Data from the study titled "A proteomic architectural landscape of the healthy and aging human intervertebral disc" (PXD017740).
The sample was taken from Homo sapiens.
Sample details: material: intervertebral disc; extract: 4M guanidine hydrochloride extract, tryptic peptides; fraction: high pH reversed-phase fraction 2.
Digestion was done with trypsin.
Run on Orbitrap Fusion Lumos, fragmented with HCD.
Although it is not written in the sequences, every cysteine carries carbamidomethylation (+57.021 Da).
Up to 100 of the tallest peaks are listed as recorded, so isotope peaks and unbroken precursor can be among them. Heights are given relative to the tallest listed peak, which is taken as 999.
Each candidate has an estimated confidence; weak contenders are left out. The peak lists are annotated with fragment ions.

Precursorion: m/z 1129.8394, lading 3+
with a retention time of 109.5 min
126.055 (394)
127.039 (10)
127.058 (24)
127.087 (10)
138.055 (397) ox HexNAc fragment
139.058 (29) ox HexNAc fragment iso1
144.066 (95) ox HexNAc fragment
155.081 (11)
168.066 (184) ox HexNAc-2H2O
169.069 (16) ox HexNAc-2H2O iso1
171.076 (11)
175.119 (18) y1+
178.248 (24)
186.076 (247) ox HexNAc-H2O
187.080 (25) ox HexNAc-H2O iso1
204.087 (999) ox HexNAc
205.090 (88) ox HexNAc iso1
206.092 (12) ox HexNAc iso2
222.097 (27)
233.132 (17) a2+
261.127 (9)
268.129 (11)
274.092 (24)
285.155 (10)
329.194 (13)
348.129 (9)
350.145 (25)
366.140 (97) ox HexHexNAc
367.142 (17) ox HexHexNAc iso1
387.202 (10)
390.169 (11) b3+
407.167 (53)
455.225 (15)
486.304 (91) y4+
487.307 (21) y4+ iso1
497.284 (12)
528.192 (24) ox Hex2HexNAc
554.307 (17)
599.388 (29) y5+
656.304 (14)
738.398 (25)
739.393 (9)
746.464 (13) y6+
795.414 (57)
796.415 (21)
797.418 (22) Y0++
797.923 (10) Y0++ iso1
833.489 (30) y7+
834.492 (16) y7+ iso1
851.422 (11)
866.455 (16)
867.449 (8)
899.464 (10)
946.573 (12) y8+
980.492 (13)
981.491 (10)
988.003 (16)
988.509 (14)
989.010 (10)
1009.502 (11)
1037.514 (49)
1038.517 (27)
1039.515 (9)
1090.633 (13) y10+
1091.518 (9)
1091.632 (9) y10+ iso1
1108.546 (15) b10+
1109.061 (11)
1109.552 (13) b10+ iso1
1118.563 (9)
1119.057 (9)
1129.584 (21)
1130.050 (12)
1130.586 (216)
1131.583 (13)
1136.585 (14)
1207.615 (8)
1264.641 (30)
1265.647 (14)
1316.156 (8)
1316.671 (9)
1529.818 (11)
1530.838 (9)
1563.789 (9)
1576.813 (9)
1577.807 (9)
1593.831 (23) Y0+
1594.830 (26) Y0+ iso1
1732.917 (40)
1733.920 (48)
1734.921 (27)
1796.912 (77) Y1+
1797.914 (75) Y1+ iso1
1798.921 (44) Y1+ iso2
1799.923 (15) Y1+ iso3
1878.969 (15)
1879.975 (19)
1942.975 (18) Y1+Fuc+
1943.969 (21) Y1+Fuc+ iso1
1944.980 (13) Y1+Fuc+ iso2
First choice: M(+15.99)IENGSLSFLPTLR, glycosylated (about 1794 Da of glycan, composition uncertain)
Confidence: 90%
Precursor neutral mass: 3386.496 Da